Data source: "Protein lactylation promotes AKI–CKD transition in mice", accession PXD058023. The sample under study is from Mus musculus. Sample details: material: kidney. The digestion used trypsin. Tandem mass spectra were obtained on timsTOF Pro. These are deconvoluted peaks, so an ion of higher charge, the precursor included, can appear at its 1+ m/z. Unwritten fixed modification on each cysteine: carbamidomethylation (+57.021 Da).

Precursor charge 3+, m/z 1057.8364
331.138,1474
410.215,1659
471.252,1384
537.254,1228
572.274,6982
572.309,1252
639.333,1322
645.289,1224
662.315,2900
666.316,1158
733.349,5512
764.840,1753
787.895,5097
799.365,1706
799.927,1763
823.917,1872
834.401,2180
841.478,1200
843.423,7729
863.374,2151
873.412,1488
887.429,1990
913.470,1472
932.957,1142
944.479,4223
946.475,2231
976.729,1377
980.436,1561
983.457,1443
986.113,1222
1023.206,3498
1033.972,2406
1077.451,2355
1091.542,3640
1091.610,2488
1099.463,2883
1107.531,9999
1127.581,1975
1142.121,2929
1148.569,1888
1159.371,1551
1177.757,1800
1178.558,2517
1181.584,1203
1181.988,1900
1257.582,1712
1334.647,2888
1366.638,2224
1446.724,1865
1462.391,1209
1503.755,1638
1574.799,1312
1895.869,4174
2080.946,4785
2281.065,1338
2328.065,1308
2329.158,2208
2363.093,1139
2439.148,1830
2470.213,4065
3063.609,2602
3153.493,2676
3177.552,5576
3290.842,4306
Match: QAFTDVATGSLGQGLGAACGMAYTGK(hib)YFDK
Conf.: probable
PTMs: hydroxyisobutyrylation on K26; Matched intensity: 45%; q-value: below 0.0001; Taxon: Mus musculus; Residues whose order the peaks leave open: Q1-V6, S10-L11, G14-L15, A18-C19, G20-M21, G25-K26, Y27-K30
Fragment annotation:
331.138,1474 unassigned
410.215,1659 unassigned
471.252,1384 unassigned
537.254,1228 unassigned
572.274,6982 y4
572.309,1252 unassigned
639.333,1322 unassigned
645.289,1224 b6-NH3
662.315,2900 b6
666.316,1158 unassigned
733.349,5512 b7
764.840,1753 unassigned
787.895,5097 unassigned
799.365,1706 y13²⁺
799.927,1763 unassigned
823.917,1872 unassigned
834.401,2180 b8
841.478,1200 unassigned
843.423,7729 y6
863.374,2151 y15²⁺
873.412,1488 b9-H2O
887.429,1990 unassigned
913.470,1472 unassigned
932.957,1142 unassigned
944.479,4223 y7
946.475,2231 unassigned
976.729,1377 unassigned
980.436,1561 unassigned
983.457,1443 unassigned
986.113,1222 unassigned
1023.206,3498 unassigned
1033.972,2406 unassigned
1077.451,2355 unassigned
1091.542,3640 b11
1091.610,2488 unassigned
1099.463,2883 unassigned
1107.531,9999 y8
1127.581,1975 unassigned
1142.121,2929 unassigned
1148.569,1888 b12
1159.371,1551 unassigned
1177.757,1800 unassigned
1178.558,2517 y9
1181.584,1203 unassigned
1181.988,1900 unassigned
1257.582,1712 unassigned
1334.647,2888 unassigned
1366.638,2224 y11
1446.724,1865 b15
1462.391,1209 unassigned
1503.755,1638 b16
1574.799,1312 b17
1895.869,4174 y17
2080.946,4785 y19
2281.065,1338 y21
2328.065,1308 unassigned
2329.158,2208 unassigned
2363.093,1139 unassigned
2439.148,1830 y23
2470.213,4065 unassigned
3063.609,2602 unassigned
3153.493,2676 unassigned
3177.552,5576 unassigned
3290.842,4306 unassigned